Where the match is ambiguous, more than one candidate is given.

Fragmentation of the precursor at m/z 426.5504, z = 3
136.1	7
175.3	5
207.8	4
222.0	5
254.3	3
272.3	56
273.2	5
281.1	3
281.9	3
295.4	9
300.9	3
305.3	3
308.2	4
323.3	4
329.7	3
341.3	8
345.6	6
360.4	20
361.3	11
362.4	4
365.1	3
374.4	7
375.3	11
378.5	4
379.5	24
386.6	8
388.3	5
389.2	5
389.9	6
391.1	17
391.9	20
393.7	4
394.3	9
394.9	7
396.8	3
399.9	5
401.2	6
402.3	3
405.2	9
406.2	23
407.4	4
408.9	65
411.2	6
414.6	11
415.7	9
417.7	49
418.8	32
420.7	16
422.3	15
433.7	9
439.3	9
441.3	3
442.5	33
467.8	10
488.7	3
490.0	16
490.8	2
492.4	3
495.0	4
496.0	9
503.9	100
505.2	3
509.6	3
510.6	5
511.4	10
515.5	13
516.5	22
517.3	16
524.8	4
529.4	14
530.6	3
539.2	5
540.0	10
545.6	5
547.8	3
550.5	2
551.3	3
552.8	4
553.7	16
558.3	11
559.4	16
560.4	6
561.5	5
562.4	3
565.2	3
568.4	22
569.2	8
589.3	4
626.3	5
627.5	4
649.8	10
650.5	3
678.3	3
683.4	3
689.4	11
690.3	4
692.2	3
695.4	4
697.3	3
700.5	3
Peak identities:
m/z 175.3: y1 +R
m/z 272.3: y2 +P
m/z 401.2: y3 +E
m/z 529.4: y4 +Q
m/z 689.4: y5 +C[Carbamidomethyl]
m/z 442.5: b1 +[TMTpro]-H
m/z 295.4: b2++ +F
m/z 375.3: b3++ +C[Carbamidomethyl]
m/z 439.3: b4++ +Q
m/z 503.9: b5++ +E
m/z 420.7: precursor-H2O+++
m/z 690.3: y5 isotope
Hits: {"[TMTpro]-HFC[Carbamidomethyl]QEPR": "95%"}
Chemical formula: C49[13C]7H85N15[15N]2O15S; Calculated monoisotopic mass: 1276.6307 Da; Precursor error: -1.1 ppm; Share of listed intensity explained: 27%; Bonds covered: 6 of 6; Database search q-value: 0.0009; Stretches of unproven order: none

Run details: In terms of species, the sample is from Homo sapiens. Urea lysis, reduction/alkylation, LysC/trypsin digestion, TMTpro 16-plex labelling, high-pH RP fractionation (24 proteome fractions; Fe-NTA then TiO2 phosphoenrichment), nanoLC C18 120 min on Orbitrap Fusion Lumos, SPS-MS3 for proteome, HCD MS2 for phosphoproteome. Experimental condition: material: cultured cells; health: pancreatic ductal adenocarcinoma (KRAS mutant); extract: total peptides (global proteome); multiplexed conditions: SCH772984 1 uM vs vehicle (DMSO), 1 h and 24 h; fraction: 15. Enzyme used for proteolysis: trypsin. Instrument: Orbitrap Fusion Lumos; fragmentation: CID. Fragment tolerance: 0.5 m/z.